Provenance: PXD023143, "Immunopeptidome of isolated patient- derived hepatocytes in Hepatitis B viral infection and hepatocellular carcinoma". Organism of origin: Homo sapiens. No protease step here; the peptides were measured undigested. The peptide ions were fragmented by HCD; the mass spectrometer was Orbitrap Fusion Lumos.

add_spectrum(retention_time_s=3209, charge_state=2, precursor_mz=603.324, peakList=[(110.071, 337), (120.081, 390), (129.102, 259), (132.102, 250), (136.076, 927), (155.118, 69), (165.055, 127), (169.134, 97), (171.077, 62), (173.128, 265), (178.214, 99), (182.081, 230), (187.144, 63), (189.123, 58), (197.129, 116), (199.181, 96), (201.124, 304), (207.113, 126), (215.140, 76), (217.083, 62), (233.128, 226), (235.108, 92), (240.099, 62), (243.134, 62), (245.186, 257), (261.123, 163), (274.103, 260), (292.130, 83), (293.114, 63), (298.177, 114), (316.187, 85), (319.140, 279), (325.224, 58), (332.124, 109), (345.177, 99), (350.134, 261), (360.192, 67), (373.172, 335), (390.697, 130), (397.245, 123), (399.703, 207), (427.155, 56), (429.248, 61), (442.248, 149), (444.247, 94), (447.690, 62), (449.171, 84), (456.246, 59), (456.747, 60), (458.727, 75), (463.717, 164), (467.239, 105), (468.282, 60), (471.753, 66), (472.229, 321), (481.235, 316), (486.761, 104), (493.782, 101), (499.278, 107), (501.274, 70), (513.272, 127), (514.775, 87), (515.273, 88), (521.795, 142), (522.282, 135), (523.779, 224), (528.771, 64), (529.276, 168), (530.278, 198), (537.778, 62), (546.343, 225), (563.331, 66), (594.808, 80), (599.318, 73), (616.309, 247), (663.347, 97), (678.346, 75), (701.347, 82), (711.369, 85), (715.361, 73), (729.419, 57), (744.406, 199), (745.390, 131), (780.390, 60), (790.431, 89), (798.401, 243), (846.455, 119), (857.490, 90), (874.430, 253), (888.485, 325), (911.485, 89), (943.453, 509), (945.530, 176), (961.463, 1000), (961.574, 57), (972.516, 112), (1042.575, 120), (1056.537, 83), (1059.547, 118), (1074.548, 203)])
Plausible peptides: {"YPVKEQESIL": "99%"}
Modified residues: none | Chemical formula: C55H88N12O18 | Monoisotopic mass: 1204.6340 Da | Backbone bonds with an ion: 7 of 9 | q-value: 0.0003 | Protein: Solute carrier family 35 member F5 (SLC35F5, Q8WV83) | Taxon: Homo sapiens
Ion assignments:
132.102  y1
245.186  y2
846.455  y7
945.530  y8
1042.575  y9
521.795  y9²⁺
261.123  b2
360.192  b3
745.390  b6
874.430  b7
961.463  b8
481.235  b8²⁺
1074.548  b9
537.778  b9²⁺
599.318  b5-H2O
943.453  b8-H2O
472.229  b8-H2O²⁺
1056.537  b9-H2O
528.771  b9-H2O²⁺
233.128  a2
594.808  prec-NH3²⁺
325.224  int(PVK)
711.369  int(PVKEQE)
136.076  imm. Y